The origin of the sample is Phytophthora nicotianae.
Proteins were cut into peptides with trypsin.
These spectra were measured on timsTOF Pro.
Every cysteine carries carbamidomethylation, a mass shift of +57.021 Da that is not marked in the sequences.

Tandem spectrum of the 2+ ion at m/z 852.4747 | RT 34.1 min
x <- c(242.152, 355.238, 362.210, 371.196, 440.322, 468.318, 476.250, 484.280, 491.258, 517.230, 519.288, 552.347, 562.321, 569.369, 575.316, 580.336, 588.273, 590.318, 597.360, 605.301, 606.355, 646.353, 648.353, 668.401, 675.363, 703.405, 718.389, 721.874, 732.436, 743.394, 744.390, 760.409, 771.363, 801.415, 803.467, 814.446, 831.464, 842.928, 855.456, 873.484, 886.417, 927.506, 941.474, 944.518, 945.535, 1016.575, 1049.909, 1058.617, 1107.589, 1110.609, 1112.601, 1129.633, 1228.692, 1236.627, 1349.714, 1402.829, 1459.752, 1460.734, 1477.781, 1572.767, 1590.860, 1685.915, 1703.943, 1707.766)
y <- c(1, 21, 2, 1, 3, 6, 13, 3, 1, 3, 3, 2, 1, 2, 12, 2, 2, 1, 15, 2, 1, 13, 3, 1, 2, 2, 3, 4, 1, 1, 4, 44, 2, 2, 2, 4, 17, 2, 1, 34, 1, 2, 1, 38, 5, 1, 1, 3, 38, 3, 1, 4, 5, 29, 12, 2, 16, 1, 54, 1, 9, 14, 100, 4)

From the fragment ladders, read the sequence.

Precursor neutral mass is 1702.935 Da (m/z 852.4747, charge state 2+).

y series, C-terminal residue first, counted from water plus a proton (19.018):
y 362.210: +343.192 = an unresolved gap
y 476.250: +114.040 = N
y 575.316: +99.066 = V
y 646.353: +71.037 = A
y 760.409: +114.056 = N
y 873.484: +113.075 = L/I
y 944.518: +71.034 = A
y 1107.589: +163.071 = Y
y 1236.627: +129.038 = E
y 1349.714: +113.087 = L/I
y 1477.781: +128.067 = Q
y 1590.860: +113.079 = L/I
Subtract the last y ion from the whole peptide (MH+): 113.08 = L/I

Start at 1.007 (a proton) and follow the b series from the N-terminus:
b 355.238: +354.231 = an unresolved gap
b 468.318: +113.080 = L/I
b 597.360: +129.042 = E
b 831.464: +234.104 = a mass that would fit A + Y, or F + S, or H + P
b 1129.633: +298.169 = an unresolved gap
b 1228.692: +99.059 = V

Putting the steps together: LLQLEYALNAVN[343.192 Da]. This is not a full sequence. Read L as L or I.

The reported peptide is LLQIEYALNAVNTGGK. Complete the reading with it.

Gap 343.192 -> TGGK (343.186)
The whole peptide comes to 1702.925 Da, against 1702.935 measured.

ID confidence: 99%
Annotation:
- 362.210: y4
- 476.250: y5
- 575.316: y6
- 646.353: y7
- 760.409: y8
- 873.484: y9
- 944.518: y10
- 1107.589: y11
- 1236.627: y12
- 1349.714: y13
- 675.363: y13^2+
- 1477.781: y14
- 1590.860: y15
- 355.238: b3
- 468.318: b4
- 597.360: b5
- 831.464: b7
- 1129.633: b10
- 1228.692: b11
- 855.456: y9-H2O
- 1459.752: y14-H2O
- 1460.734: y14-NH3
- 580.336: b5-NH3
- 743.394: b6-NH3
- 814.446: b7-NH3
- 927.506: b8-NH3
- 1112.601: b10-NH3
- 569.369: a5
- 803.467: a7
- 1703.943: prec
- 242.152: LQ internal
- 371.196: QIE internal
- 484.280: LQIE internal